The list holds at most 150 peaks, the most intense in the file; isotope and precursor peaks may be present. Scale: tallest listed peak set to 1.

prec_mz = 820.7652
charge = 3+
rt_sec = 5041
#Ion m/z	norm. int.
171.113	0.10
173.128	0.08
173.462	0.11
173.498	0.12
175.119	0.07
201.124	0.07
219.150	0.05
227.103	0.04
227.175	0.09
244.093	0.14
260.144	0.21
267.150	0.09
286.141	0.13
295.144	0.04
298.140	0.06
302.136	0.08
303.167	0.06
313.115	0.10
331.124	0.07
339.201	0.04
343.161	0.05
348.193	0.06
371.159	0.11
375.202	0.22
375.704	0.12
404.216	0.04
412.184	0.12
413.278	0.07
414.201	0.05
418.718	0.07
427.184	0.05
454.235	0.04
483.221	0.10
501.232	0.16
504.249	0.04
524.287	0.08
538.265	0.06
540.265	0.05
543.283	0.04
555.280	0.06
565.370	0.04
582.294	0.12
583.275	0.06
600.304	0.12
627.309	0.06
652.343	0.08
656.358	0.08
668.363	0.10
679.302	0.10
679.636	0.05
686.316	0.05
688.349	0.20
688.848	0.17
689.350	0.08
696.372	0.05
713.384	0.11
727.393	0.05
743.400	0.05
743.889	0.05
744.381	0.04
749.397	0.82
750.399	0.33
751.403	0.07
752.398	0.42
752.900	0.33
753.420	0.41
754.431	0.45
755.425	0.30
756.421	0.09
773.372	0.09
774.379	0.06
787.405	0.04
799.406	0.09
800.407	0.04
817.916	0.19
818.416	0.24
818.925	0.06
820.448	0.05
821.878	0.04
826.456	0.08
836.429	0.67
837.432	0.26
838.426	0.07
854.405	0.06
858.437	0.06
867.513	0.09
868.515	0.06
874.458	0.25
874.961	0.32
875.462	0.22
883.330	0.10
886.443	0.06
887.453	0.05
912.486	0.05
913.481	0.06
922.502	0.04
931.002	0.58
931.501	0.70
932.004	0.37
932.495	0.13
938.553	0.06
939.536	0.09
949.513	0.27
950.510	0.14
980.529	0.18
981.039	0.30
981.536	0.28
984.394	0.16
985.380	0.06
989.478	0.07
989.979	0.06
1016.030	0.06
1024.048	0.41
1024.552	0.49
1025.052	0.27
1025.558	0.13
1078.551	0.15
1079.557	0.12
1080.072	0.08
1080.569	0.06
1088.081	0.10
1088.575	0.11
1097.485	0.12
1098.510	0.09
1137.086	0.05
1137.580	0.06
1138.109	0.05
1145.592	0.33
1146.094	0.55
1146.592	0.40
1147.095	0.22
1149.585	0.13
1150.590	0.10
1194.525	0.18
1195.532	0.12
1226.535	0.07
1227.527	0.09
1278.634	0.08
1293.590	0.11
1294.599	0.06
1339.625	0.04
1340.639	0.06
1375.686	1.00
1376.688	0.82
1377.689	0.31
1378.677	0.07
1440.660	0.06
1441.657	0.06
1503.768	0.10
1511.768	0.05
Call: AVDQSVLLMKPEAELSPQSVYR (prob. 99%)
PTMs: none
Elemental formula: C108H178N28O35S
Precursor error: +0.3 ppm
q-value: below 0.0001
Neutral mass: 2459.274 Da
Peak labels:
| m/z | ion |
|---|---|
| 175.119 | y1 |
| 524.287 | y4 |
| 652.343 | y5 |
| 749.397 | y6 |
| 375.202 | y6 2+ |
| 836.429 | y7 |
| 418.718 | y7 2+ |
| 949.513 | y8 |
| 1078.551 | y9 |
| 1149.585 | y10 |
| 1278.634 | y11 |
| 1375.686 | y12 |
| 688.349 | y12 2+ |
| 1503.768 | y13 |
| 752.398 | y13 2+ |
| 817.916 | y14 2+ |
| 874.458 | y15 2+ |
| 931.002 | y16 2+ |
| 980.529 | y17 2+ |
| 1024.048 | y18 2+ |
| 1088.081 | y19 2+ |
| 1145.592 | y20 2+ |
| 171.113 | b2 |
| 286.141 | b3 |
| 414.201 | b4 |
| 501.232 | b5 |
| 600.304 | b6 |
| 713.384 | b7 |
| 656.358 | b12 2+ |
| 1511.768 | b14 |
| 818.416 | y7-H2O |
| 743.889 | y13-NH3 2+ |
| 1137.086 | y20-NH3 2+ |
| 483.221 | b5-H2O |
| 582.294 | b6-H2O |
| 583.275 | b6-NH3 |
| 173.128 | internal LS-CO |
| 201.124 | internal LS |
| 227.103 | internal PE |
| 227.175 | internal LL |
| 244.093 | internal DQ |
| 260.144 | internal MK |
| 298.140 | internal PEA |
| 313.115 | internal DQS-H2O |
| 331.124 | internal DQS |
| 343.161 | internal VDQ |
| 413.278 | internal SVLL |
| 427.184 | internal PEAE |
| 540.265 | internal PEAEL |
| 375.704 | y6 2+ 13C |
| 688.848 | y12 2+ 13C |
| 689.350 | y12 2+ 13C2 |
| 750.399 | y6 13C |
| 751.403 | y6 13C2 |
| 752.900 | y13 2+ 13C |
| 837.432 | y7 13C |
| 874.961 | y15 2+ 13C |
| 875.462 | y15 2+ 13C2 |
| 931.501 | y16 2+ 13C |
| 932.004 | y16 2+ 13C2 |
| 950.510 | y8 13C |
| 981.039 | y17 2+ 13C |
| 981.536 | y17 2+ 13C2 |
| 1024.552 | y18 2+ 13C |
| 1025.052 | y18 2+ 13C2 |
| 1025.558 | y18 2+ 13C3 |
| 1079.557 | y9 13C |
| 1080.569 | y9 13C2 |
| 1088.575 | y19 2+ 13C |
| 1137.580 | y20-NH3 2+ 13C |
| 1146.094 | y20 2+ 13C |
| 1146.592 | y20 2+ 13C2 |
| 1147.095 | y20 2+ 13C3 |
| 1150.590 | y10 13C |
| 1376.688 | y12 13C |
| 1377.689 | y12 13C2 |

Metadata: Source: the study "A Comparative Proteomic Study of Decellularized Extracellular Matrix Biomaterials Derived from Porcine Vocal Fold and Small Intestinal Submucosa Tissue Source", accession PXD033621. Organism of origin: Sus scrofa. Recorded for this sample: material: vocal fold; treatment: native (not decellularized). Digested with trypsin. Instrument of acquisition: Orbitrap Fusion.